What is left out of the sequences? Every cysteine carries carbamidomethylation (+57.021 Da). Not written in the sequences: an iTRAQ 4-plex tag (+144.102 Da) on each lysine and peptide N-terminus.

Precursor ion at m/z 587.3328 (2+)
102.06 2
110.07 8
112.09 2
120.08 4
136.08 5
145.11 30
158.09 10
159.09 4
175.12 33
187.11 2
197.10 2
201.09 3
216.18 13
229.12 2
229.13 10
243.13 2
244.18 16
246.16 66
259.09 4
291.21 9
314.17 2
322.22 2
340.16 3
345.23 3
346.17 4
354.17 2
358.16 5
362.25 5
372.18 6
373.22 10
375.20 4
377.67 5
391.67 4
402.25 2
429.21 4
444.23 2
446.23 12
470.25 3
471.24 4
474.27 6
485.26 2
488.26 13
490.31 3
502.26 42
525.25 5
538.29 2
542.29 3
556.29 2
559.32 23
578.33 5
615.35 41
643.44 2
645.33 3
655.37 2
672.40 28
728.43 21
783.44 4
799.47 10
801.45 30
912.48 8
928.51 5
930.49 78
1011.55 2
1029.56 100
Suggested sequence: VEELLAEAR
Confidence: very high
Modifications: only the fixed ones; Theoretical neutral mass: 1172.6523 Da; Error: -1.1 ppm; Share of listed intensity explained: 72%; Cleavages seen: 8 of 8; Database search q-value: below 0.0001; Species: Mus musculus; Precursor neutral mass: 1172.651 Da; Order not shown by the fragments: none
Fragment annotation: 175.12 is y(1), 246.16 is y(2), 375.20 is y(3), 446.23 is y(4), 559.32 is y(5), 672.40 is y(6), 801.45 is y(7), 930.49 is y(8), 244.18 is b(1), 373.22 is b(2), 502.26 is b(3), 615.35 is b(4), 728.43 is b(5), 799.47 is b(6), 928.51 is b(7), 158.09 is y(1)-NH3, 229.13 is y(2)-NH3, 429.21 is y(4)-NH3, 542.29 is y(5)-NH3, 655.37 is y(6)-NH3, 783.44 is y(7)-H2O, 912.48 is y(8)-H2O, 216.18 is a(1), 345.23 is a(2), 474.27 is a(3), 578.33 is prec-H2O^2, 201.09 is AE internal, 243.13 is EL internal, 259.09 is EE internal, 314.17 is LAE internal, 354.17 is EEL-H2O internal, 372.18 is EEL internal, 485.26 is EELL internal, 102.06 is immonium E, 112.09 is immonium R-NH3, 145.11 is tag ion

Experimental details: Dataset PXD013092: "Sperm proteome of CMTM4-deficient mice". Sampled organism(s): Mus musculus. Sample conditions: material: sperm; itraq mix: Cmtm4 knockout and wild type. Digestion enzyme: trypsin. Instrument for these spectra: Q Exactive.